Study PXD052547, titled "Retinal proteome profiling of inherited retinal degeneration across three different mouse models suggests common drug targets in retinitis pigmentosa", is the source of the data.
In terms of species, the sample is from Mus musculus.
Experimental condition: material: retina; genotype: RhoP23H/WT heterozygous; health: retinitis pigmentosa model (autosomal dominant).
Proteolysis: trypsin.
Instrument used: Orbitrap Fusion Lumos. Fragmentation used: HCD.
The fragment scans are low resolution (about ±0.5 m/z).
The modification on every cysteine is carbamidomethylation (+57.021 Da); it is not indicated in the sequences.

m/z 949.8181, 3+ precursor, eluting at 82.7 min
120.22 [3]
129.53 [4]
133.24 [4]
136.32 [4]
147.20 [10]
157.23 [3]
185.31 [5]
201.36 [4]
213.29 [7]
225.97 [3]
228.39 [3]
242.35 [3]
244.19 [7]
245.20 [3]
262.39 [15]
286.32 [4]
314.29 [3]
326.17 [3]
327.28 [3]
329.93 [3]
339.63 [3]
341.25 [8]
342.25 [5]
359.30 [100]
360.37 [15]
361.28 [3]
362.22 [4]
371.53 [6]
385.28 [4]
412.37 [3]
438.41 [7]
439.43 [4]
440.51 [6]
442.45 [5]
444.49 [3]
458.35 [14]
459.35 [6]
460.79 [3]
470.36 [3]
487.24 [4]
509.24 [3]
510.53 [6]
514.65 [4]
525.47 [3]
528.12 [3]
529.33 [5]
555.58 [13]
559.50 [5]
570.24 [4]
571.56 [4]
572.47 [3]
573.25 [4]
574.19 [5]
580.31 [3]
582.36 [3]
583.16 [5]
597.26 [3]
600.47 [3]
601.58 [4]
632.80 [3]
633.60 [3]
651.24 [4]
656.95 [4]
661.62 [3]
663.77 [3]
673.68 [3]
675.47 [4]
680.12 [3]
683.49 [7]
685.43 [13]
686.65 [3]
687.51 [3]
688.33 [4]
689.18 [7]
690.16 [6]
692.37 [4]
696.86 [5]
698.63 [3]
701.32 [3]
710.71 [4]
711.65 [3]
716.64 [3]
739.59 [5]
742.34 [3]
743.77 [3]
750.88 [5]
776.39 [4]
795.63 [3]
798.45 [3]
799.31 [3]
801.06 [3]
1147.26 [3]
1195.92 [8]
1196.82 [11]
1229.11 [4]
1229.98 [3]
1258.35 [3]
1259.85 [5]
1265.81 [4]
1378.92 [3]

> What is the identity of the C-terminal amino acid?
K, lysine.

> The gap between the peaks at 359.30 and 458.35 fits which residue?
A gap of 99.05 fits valine (V), residue mass 99.07.

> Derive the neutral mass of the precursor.
2846.432 Da; that is (m/z − 1.00728) times 3.

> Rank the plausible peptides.
LAEAGIQSESYDIVISNCVINLVPDK
Chance of being right: 0.99

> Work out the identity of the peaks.
m/z 147.20: y1
m/z 262.39: y2
m/z 359.30: y3
m/z 458.35: y4
m/z 685.43: y6
m/z 1147.26: y20^2
m/z 185.31: b2
m/z 314.29: b3
m/z 385.28: b4
m/z 555.58: b6
m/z 683.49: b7
m/z 1195.92: b22^2
m/z 244.19: y2-H2O
m/z 341.25: y3-H2O
m/z 157.23: a2
m/z 360.37: y3 isotope
m/z 459.35: y4 isotope